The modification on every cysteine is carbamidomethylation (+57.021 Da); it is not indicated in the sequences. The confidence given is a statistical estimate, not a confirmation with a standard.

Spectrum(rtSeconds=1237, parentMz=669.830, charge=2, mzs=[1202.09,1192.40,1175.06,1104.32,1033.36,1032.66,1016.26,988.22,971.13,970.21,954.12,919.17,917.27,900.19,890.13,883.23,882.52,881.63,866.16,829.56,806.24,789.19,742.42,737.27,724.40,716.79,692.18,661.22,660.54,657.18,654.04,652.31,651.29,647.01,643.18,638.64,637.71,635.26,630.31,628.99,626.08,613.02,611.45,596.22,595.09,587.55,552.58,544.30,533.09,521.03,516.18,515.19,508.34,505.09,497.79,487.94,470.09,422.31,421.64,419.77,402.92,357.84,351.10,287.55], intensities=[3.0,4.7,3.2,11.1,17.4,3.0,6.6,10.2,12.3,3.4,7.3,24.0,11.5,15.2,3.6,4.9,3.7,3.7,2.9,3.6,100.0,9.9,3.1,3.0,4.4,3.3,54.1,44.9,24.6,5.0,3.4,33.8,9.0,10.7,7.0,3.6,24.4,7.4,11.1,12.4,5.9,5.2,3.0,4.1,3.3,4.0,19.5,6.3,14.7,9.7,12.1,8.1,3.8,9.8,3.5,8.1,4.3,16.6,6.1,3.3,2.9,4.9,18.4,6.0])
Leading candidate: FSANLNGNVAGM[Oxidation]K, probability 0.99
Modified residues: oxidation on M12; Calculated monoisotopic mass: 1337.6398 Da; Protein match: Glutamyl-tRNA(Gln) amidotransferase subunit A (gatA, A0A2T5IMB0); Residues: 246-258; Order not shown by the fragments: G11-M12
Annotation: y3 351.10 | y5 521.03 | y6 635.26 | y7 692.18 | y8 806.24 | y9 919.17 | y10 1033.36 | y11 1104.32 | y11^2 552.58 | y12^2 596.22 | b5 533.09 | b6 647.01 | b9 917.27 | b10 988.22 | b12 1192.40 | y8-NH3 789.19 | y10-NH3 1016.26 | b4-NH3 402.92 | b5-H2O 515.19 | b5-NH3 516.18 | b9-NH3 900.19 | b10-H2O 970.21 | a5 505.09 | precursor-H2O^2 660.54

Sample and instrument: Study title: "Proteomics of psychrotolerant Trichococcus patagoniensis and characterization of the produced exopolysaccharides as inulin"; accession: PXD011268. Origin (species): Trichococcus patagoniensis. Proteins were cut into peptides with trypsin. Mass spectrometer LTQ Orbitrap, fragmentation CID. Expect fragment mass errors of up to 0.5 m/z.